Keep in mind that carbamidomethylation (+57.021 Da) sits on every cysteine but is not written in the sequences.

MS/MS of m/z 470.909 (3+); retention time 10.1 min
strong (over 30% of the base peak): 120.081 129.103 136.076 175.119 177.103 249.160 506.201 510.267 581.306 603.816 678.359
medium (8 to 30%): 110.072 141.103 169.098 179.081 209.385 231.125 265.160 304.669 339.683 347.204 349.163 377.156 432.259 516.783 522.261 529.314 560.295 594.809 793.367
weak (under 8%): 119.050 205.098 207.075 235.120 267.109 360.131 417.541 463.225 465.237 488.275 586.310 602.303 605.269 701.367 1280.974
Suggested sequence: (+27.99)-NPHEVKPAYATR
Conf.: 85%
Other possibilities: anything else (15%)
Mods: formylation on the N-terminus
Chemical formula: C62H95N19O19
Cleavages seen: 9 of 11
Order taken from the database: N1-P2, A10-T11
Labelled peaks:
110.072: imm H
136.076: imm Y
141.103: internal PA-CO
169.098: internal PA
175.119: y1
235.120: internal PH
267.109: internal HE
339.683: y6++
347.204: y3
349.163: a3
360.131: b3-NH3
377.156: b3
465.237: prec-NH3+++
506.201: b4
510.267: y4
581.306: y5
586.310: y10++
605.269: b5
678.359: y6

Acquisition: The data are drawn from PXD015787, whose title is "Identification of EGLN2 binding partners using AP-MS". Sample species: Homo sapiens. Sample details: material: cell lysate GST pull-down; extract: GST affinity purification, tryptic peptides. The proteins were cleaved with trypsin. The instrument in this experiment was Q Exactive; ions were fragmented by HCD.